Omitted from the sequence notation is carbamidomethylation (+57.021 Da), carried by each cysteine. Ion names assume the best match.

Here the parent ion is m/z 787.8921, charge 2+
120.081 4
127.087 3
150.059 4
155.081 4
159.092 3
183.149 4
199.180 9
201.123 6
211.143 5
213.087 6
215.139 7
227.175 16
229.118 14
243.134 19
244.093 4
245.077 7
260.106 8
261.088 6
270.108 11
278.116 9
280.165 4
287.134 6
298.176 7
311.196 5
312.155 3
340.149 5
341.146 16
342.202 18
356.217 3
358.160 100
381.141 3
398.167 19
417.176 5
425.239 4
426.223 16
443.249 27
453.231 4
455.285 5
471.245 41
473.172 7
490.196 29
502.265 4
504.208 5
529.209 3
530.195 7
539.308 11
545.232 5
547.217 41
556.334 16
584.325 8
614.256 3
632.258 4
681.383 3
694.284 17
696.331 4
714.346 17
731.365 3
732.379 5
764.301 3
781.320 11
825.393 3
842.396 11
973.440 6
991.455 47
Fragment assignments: 120.081 [immonium F] | 127.087 [int(GP-CO)] | 150.059 [y1+] | 155.081 [int(GP)] | 183.149 [int(LP-CO)] | 199.180 [int(LL-CO)] | 201.123 [int(LS)] | 211.143 [int(LP)] | 213.087 [int(PD)] | 215.139 [a2+] | 227.175 [int(LL)] | 229.118 [int(DL)] | 243.134 [b2+] | 244.093 [int(DQ)] | 245.077 [int(ED)] | 260.106 [y2-H2O+] | 261.088 [y2-NH3+] | 270.108 [int(GPD)] | 278.116 [y2+] | 280.165 [int(PLS-H2O)] | 298.176 [int(PLS)] | 340.149 [b3-H2O+] | 341.146 [int(PDQ)] | 342.202 [int(DLL)] | 358.160 [b3+] | 398.167 [int(GPDQ)] | 417.176 [int(FGPD)] | 443.249 [a4+] | 453.231 [b4-H2O+] | 471.245 [b4+] | 473.172 [y4-NH3+] | 490.196 [y4+] | 502.265 [int(PLSFG)] | 529.209 [y5-H2O+] | 530.195 [y5-NH3+] | 547.217 [y5+] | 556.334 [a5+] | 584.325 [b5+] | 681.383 [b6+] | 694.284 [y6+] | 781.320 [y7+] | 973.440 [y9-H2O+] | 991.455 [y9+]
Shortlist: {"LEDLLPLSFGPDQM": "high"}
Mods: none; Formula: C71H111N15O23S; Monoisotopic mass: 1573.7698 Da; Mass error: -0.1 ppm; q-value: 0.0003; Protein match: CMP/dCMP-type deaminase domain-containing protein (SMACR_12837, A0A8S8ZZ39); Protein positions: 161-174; Observed mass: 1573.770 Da

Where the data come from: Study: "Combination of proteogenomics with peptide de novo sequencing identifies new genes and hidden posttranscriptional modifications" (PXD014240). Taxonomy: Sordaria macrospora. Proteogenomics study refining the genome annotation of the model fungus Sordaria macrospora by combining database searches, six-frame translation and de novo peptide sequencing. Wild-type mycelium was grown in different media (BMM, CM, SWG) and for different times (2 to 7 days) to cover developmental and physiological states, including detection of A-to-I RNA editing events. Digest: trypsin.